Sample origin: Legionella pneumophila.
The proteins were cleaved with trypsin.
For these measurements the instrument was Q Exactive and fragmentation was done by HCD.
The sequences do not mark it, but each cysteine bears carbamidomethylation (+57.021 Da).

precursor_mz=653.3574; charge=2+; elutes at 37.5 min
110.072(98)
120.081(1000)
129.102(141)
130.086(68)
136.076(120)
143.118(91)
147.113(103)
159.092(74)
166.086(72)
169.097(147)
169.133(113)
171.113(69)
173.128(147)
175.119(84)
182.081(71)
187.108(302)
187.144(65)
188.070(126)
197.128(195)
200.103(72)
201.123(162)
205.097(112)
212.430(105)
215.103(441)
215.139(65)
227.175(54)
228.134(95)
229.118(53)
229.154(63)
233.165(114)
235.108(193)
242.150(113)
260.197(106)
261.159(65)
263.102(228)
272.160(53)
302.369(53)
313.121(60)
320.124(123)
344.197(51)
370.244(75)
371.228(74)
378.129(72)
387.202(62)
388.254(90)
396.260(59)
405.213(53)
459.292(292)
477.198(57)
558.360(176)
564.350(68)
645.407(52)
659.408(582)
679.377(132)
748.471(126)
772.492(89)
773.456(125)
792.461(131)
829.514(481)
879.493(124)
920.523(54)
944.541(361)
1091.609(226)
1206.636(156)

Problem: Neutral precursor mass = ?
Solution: Multiplying (m/z − 1.00728) by 2 gives a neutral mass of 1304.700 Da.

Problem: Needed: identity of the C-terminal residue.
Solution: The residue is lysine (K).

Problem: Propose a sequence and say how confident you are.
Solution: VDFDGLTVAQLK (prob. 0.99)

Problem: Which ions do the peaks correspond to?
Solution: 120.081 is imm. F | 129.102 is y1-H2O | 130.086 is y1-NH3 | 143.118 is int(GL-CO) | 147.113 is y1 | 171.113 is int(GL) | 173.128 is int(TV-CO) | 187.108 is a2 | 187.144 is int(LT-CO) | 197.128 is int(LT-H2O) | 200.103 is int(AQ) | 201.123 is int(TV) | 215.103 is b2 | 215.139 is int(LT) | 235.108 is int(DF-CO) | 242.150 is int(QL) | 260.197 is y2 | 263.102 is int(DF) | 272.160 is int(GLT) | 320.124 is int(FDG) | 370.244 is y3-H2O | 371.228 is y3-NH3 | 378.129 is int(DFD) | 388.254 is y3 | 459.292 is y4 | 477.198 is b4 | 558.360 is y5 | 659.408 is y6 | 772.492 is y7 | 829.514 is y8 | 944.541 is y9 | 1091.609 is y10 | 1206.636 is y11